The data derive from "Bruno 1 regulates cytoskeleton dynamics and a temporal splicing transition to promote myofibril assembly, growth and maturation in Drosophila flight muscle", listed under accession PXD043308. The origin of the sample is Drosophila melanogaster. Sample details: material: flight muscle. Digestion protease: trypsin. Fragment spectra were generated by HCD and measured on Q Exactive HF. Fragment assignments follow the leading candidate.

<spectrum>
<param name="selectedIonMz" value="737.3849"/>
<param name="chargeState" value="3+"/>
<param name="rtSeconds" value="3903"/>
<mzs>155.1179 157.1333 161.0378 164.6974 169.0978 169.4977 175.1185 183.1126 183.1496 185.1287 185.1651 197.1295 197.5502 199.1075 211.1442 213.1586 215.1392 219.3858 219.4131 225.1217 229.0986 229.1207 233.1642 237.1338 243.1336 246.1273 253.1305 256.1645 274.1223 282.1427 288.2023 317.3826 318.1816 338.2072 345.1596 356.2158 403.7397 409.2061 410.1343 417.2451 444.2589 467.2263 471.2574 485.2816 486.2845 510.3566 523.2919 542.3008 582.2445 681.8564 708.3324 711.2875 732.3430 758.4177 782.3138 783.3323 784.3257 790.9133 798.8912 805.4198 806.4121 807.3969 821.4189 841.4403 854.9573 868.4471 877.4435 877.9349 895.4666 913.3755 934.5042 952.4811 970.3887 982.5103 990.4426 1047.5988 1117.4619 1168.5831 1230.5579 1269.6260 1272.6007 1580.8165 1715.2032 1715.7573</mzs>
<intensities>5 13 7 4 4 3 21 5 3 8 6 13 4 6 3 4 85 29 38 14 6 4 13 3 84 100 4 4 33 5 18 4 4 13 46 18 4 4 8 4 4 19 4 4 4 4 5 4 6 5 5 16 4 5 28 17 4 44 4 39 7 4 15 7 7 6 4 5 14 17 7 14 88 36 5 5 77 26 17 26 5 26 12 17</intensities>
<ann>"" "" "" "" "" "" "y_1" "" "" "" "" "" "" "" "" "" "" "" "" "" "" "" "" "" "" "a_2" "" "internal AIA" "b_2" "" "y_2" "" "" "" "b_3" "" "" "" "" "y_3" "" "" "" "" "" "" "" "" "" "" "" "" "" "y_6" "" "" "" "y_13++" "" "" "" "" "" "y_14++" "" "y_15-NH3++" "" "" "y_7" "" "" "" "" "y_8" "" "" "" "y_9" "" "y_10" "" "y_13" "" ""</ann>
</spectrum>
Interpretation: C(+57.02)IAIATPTLTWSHNNIELR (very strong)
PTMs: carbamidomethylation on C1; Formula: C97H156N28O29S; Monoisotopic mass: 2209.1314 Da; Cleavages seen: 12 of 18; Protein: Bent, isoform F (bt, D1YSG0); Location: 8335-8353; Observed mass: 2209.133 Da; Order not fixed by the main ion series: C1-I2, I4-A5, P7-L9, N14-I16
Probable second peptide in the scan: ELLFGMAEDYER [z=2] - 243.13 is b_2; 356.22 is b_3; 467.23 is y_3; 913.38 is y_7; 970.39 is y_8; 1117.46 is y_9